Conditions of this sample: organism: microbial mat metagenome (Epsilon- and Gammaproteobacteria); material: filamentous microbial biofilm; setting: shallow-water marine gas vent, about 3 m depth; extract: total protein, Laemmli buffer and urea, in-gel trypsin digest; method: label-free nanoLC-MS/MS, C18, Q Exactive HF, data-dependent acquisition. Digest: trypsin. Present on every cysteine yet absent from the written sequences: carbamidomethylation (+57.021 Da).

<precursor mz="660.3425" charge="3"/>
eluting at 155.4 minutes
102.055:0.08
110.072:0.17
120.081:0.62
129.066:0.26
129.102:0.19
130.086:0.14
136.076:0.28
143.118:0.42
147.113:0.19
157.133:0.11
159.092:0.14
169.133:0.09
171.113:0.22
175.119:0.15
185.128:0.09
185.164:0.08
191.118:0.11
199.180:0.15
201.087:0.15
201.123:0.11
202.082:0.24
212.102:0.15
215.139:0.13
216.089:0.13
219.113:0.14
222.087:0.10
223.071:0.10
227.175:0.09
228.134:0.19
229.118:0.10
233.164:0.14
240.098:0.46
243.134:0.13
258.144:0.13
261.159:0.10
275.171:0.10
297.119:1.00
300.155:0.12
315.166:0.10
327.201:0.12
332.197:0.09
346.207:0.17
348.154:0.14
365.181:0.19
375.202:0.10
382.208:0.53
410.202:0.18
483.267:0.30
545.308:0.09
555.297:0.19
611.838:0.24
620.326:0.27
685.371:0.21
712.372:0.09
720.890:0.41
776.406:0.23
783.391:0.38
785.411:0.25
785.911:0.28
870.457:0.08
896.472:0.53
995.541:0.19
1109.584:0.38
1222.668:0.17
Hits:
- (-17.03)-QQGLEAFLNVLYHHAQK [0.50]
- (-17.03)-QQGLEAFLNVIYHHAQK [0.50]
Annotation (top candidate): {"y1": 147.113, "y2": 275.171, "y3": 346.207, "y4": 483.267, "y5": 620.326, "y6": 783.391, "y7": 896.472, "y8": 995.541, "y9": 1109.584, "y9(2+)": 555.297, "y10": 1222.668, "y10(2+)": 611.838, "y11(2+)": 685.371, "y12(2+)": 720.890, "y13(2+)": 785.411, "y15(2+)": 870.457, "b2": 240.098, "b3": 297.119, "b4": 410.202, "y1-H2O": 129.102, "y1-NH3": 130.086, "y2-NH3": 258.144, "y12-NH3(2+)": 712.372, "y13-H2O(2+)": 776.406, "b2-H2O": 222.087, "b2-NH3": 223.071, "a2": 212.102, "a4": 382.208, "internal-GL-CO": 143.118, "internal-GL": 171.113, "internal-AF-CO": 191.118, "internal-EA": 201.087, "internal-LE-CO": 215.139, "internal-AF": 219.113, "internal-LN": 228.134, "internal-FL-CO": 233.164, "internal-LE": 243.134, "internal-FL": 261.159, "internal-GLE": 300.155, "internal-LNV": 327.201, "internal-AFL": 332.197, "internal-EAF": 348.154, "internal-FLN": 375.202, "immonium E": 102.055, "immonium H": 110.072, "immonium F": 120.081, "immonium Y": 136.076, "y13(2+) iso1": 785.911}